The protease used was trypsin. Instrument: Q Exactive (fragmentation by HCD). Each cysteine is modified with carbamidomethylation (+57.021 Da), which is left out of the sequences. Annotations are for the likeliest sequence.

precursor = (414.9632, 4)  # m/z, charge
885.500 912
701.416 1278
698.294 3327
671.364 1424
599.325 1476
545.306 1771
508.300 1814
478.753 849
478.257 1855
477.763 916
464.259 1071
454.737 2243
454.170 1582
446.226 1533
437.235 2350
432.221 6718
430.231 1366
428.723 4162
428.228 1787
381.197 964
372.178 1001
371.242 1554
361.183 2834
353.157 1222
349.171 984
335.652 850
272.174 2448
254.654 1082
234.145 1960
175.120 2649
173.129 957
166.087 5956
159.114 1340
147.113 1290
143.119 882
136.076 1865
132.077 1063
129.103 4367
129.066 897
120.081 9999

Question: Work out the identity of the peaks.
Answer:
- y1, 175.120
- y2, 272.174
- Imm-Y, 136.076
- y4, 508.300
- y3, 371.242
- y10^2, 599.325
- y5, 671.364
- y4^2, 254.654
- y7, 885.500

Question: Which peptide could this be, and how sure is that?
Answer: {"NCGKPSQTLYHVPR": "confident, 99%"}

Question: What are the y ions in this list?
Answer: y1, y2, y3, y4, y5, y7 and y10.